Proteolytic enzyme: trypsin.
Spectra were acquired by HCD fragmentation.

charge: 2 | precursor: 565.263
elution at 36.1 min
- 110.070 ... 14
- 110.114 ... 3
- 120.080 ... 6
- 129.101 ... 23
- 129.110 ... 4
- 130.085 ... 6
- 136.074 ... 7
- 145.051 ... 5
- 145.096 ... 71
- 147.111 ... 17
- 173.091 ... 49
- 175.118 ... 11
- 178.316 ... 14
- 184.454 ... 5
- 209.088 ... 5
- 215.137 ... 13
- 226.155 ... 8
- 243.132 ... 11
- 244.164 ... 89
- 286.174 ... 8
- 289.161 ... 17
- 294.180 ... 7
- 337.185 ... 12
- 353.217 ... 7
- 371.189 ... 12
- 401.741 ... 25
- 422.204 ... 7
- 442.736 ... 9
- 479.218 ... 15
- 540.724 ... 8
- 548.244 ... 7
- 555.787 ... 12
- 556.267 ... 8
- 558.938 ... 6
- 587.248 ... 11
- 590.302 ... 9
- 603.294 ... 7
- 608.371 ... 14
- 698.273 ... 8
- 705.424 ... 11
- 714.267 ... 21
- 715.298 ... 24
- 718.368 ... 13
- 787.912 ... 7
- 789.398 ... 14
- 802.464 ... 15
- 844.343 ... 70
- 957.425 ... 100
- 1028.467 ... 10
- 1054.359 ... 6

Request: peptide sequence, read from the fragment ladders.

The precursor has m/z 565.263 and charge 2+, which gives a neutral mass of 1128.511 Da.

The y series is read from the C-terminus and starts from water plus a proton (19.018):
y1 147.111: +128.093 = K
y2 244.164: +97.053 = P
y4 587.248: +343.084 = possibly C(+125.05) + D
y5 715.298: +128.050 = Q
y6 844.343: +129.045 = E
y7 957.425: +113.082 = L/I
y8 1028.467: +71.042 = A
Final y -> MH+: 101.05 = T

b series, N-terminal residue first, counted from a proton (1.007):
b2 173.091: +172.084 = possibly A + T
b3 286.174: +113.083 = L/I

These singly charged ions give only part of the sequence: TALEQ[343.084]PK. Leu and Ile weigh the same, so both are written L.

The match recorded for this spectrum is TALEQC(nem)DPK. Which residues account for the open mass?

C(nem)D accounts for the 343.084 gap (calc. 343.084).
Total: 1128.512 Da calculated, 1128.511 Da from the precursor.

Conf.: 99%
What each peak is: 129.101 = y(1)-H2O, 130.085 = y(1)-NH3, 145.096 = a(2), 147.111 = y(1), 173.091 = b(2), 215.137 = internal LE-CO, 226.155 = y(2)-H2O, 243.132 = internal LE, 244.164 = y(2), 286.174 = b(3), 371.189 = internal LEQ, 479.218 = y(7) 2+, 587.248 = y(4), 698.273 = y(5)-NH3, 715.298 = y(5), 844.343 = y(6), 957.425 = y(7), 1028.467 = y(8)